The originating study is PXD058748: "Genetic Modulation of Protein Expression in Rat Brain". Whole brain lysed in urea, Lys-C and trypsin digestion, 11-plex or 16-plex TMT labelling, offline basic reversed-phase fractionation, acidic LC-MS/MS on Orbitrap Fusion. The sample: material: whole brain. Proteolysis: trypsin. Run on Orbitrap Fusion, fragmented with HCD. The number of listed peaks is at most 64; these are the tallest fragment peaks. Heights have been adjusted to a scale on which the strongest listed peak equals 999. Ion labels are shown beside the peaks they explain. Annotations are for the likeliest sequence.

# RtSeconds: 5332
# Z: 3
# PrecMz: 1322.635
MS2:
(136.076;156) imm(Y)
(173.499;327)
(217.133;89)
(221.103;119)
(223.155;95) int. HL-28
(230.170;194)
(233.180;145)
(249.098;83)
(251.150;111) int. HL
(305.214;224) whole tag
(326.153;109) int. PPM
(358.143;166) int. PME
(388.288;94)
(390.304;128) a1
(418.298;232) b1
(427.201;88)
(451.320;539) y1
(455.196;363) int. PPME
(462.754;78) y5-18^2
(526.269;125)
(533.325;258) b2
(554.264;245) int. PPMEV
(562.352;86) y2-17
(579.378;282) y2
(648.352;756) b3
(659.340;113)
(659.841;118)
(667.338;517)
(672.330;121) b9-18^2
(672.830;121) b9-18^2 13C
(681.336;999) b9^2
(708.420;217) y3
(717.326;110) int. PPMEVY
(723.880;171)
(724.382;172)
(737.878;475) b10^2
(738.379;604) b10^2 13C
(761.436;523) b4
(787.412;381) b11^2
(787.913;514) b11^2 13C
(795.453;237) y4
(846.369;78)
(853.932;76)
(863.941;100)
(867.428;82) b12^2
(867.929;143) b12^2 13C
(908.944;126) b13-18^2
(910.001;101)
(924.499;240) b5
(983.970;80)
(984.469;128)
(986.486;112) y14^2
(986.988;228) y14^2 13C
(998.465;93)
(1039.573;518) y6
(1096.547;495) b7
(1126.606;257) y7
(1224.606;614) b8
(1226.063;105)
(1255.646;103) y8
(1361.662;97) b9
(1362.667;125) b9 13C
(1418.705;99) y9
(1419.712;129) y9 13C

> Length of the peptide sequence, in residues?
Residue count: 28.

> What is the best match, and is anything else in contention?
(+304.21)-IDDIYGDQHLVC(+57.02)TC(+57.02)PPMEVYESPFSEQK(+304.21)
Probability correct: 99%
Competing matches: n/a

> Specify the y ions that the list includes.
y1, y2, y3, y4, y6, y7, y8, y9 and y14.

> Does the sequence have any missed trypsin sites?
Missed cleavages: none.

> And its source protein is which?
Glycine cleavage system P protein (Gldc, A0A8I6AWV3), residues 981 to 1008 (shared; other genes: 1).